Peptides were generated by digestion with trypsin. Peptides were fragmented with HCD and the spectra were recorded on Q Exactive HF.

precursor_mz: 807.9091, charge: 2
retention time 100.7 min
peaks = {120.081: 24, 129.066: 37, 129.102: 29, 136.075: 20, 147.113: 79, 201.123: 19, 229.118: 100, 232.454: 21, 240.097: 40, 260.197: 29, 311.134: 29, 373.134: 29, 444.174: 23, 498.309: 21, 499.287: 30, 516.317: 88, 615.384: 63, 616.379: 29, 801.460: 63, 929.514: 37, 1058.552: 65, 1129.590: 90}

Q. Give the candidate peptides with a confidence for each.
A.
* IDEQAEQWVQQLK, probability 0.99

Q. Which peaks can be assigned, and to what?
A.
mz,ion
147.113,y1
260.197,y2
516.317,y4
615.384,y5
801.460,y6
929.514,y7
1058.552,y8
1129.590,y9
229.118,b2
129.102,y1-18
499.287,y4-17
201.123,a2
373.134,DEQ internal
444.174,DEQA internal

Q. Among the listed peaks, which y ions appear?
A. y1, y2, y4, y5, y6, y7, y8 and y9.